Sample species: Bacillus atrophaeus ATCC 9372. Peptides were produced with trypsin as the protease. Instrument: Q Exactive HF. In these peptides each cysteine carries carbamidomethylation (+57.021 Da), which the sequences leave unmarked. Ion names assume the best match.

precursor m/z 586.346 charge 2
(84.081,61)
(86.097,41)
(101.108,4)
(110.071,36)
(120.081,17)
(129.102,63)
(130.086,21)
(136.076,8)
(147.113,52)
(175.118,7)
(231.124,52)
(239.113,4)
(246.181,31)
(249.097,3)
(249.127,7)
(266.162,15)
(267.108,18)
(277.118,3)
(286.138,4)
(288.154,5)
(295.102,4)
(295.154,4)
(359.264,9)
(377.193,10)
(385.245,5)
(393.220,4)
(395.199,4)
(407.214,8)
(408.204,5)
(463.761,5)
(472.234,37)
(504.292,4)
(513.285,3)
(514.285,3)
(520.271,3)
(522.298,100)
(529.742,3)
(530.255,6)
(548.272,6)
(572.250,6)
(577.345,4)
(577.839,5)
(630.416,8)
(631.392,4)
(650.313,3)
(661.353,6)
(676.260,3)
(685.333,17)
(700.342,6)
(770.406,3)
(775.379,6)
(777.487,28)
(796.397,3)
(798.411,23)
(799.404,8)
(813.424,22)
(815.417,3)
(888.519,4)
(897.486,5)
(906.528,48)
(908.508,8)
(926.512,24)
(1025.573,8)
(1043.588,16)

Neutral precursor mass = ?
1170.677 Da; that is (m/z − 1.00728) times 2.

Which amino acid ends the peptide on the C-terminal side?
Residue: lysine (K).

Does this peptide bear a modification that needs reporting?
No, none.

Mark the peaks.
147.113 y1 +K | 246.181 y2 +V | 359.264 y3 +L | 630.416 y6 +SAL | 777.487 y7 +F | 906.528 y8 +E | 1043.588 y9 +H | 522.298 y9++ | 266.162 b2 +KH | 395.199 b3 +E | 700.342 b6 +FSA | 813.424 b7 +L | 407.214 b7++ | 926.512 b8 +L | 463.761 b8++ | 1025.573 b9 +V | 129.102 y1-H2O | 130.086 y1-NH3 | 888.519 y8-H2O | 377.193 b3-H2O | 796.397 b7-NH3 | 908.508 b8-H2O | 504.292 b9-H2O++ | 101.108 a1 | 577.345 p-H2O++ | 239.113 internal HE-CO | 249.097 internal HE-H2O | 267.108 internal HE | 277.118 internal EF | 385.245 internal SALL | 84.081 imm K-NH3 | 86.097 imm L/I | 110.071 imm H | 120.081 imm F

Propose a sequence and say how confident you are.
KHEFSALLVK
Estimated confidence: almost certain, 99%
Alternative assignments: none found

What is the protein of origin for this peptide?
1-pyrroline-5-carboxylate dehydrogenase (rocA, A0ABM5M4L2), residues 112 to 121.

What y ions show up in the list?
y1, y2, y3, y6, y7, y8 and y9.

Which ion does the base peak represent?
The signal at m/z 522.298 is annotated y9++: the last 9 residues (HEFSALLVK), charge 2+.